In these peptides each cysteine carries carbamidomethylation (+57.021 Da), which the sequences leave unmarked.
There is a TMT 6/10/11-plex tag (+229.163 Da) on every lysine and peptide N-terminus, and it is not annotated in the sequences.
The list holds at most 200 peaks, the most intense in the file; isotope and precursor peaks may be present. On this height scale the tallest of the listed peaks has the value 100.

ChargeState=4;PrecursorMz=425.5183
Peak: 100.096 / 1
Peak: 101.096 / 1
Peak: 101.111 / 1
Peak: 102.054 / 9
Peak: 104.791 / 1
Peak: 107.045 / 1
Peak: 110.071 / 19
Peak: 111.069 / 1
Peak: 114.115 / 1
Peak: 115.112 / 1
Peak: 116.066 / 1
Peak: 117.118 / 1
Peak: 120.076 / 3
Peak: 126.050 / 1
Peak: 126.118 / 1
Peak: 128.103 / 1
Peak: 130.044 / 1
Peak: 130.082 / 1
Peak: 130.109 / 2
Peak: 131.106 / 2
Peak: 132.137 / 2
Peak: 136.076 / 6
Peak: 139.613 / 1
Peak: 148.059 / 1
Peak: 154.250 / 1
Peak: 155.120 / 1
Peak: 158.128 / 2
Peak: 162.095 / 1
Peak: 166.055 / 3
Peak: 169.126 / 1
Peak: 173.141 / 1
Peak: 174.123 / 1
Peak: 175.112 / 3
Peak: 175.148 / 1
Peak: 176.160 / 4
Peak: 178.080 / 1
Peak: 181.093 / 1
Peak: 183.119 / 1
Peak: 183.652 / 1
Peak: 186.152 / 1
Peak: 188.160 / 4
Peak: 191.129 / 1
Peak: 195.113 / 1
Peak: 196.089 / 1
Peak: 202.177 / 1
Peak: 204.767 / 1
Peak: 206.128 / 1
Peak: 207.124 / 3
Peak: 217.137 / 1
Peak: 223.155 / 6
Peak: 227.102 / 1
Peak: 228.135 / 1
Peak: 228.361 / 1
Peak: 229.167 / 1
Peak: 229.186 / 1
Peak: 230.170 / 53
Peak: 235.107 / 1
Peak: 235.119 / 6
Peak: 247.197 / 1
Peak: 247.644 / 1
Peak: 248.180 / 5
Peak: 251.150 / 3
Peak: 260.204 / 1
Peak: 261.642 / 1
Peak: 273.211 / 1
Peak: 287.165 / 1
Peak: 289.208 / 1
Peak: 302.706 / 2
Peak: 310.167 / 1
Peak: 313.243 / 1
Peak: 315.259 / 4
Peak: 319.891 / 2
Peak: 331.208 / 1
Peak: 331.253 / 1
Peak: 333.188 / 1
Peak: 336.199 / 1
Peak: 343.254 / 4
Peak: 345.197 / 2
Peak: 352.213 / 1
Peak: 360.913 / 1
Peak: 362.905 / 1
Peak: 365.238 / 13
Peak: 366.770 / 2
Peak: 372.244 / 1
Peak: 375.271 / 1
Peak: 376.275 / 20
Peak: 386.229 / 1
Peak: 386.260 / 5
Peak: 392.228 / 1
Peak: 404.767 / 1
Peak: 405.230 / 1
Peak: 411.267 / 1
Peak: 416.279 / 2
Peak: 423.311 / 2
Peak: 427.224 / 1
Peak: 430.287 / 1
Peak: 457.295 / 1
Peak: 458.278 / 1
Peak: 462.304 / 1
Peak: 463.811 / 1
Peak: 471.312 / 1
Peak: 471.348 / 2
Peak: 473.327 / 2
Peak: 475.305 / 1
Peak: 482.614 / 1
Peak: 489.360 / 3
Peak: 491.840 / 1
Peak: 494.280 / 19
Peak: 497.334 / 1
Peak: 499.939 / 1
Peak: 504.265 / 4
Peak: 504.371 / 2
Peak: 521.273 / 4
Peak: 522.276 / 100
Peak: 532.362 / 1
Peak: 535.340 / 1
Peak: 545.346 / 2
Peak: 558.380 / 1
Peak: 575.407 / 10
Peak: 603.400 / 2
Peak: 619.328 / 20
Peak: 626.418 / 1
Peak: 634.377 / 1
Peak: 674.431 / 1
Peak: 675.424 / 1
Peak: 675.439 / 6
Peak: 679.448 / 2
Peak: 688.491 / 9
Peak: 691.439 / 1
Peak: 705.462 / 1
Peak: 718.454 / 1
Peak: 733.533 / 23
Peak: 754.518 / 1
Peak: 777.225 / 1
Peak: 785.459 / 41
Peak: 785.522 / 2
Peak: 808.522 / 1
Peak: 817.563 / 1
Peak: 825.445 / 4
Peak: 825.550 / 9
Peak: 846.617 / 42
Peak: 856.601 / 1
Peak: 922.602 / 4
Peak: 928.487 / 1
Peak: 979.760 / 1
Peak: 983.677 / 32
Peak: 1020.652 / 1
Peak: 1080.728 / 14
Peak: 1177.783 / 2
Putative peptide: YEPPHIKK - confident, 99%
Molecular formula: C72[13C]12H134N15[15N]3O18; Calculated monoisotopic mass: 1698.0437 Da; Mass error: +0.2 ppm; Bond coverage: 6 of 7; From protein: Structural maintenance of chromosomes protein 1A (SMC1A, Q14683); Protein positions: 600-607; Organism: Homo sapiens; Neutral mass: 1698.044 Da; Residues whose order the peaks leave open: Y1-E2
Assigned peaks:
102.054 imm(E)
110.071 imm(H)
126.118 reporter
136.076 imm(Y)
195.113 internal-PP
207.124 internal-PH-CO
223.155 internal-HI-CO
227.102 internal-EP
230.170 intact tag
235.119 internal-PH
251.150 internal-HI
360.913 y5(3+)
365.238 a1
376.275 y1
427.224 b5(2+)
471.348 internal-IK
494.280 a2
504.265 b2-H2O
522.276 b2
619.328 b3
705.462 internal-PHIK
733.533 y2
846.617 y3
983.677 y4
1080.728 y5
1177.783 y6

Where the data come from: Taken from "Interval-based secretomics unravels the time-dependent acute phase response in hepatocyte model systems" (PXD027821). Material from Homo sapiens was analysed. Recorded for this sample: material: secretome (cell culture supernatant). Protease: trypsin. The mass spectrometer used for acquisition was Q Exactive.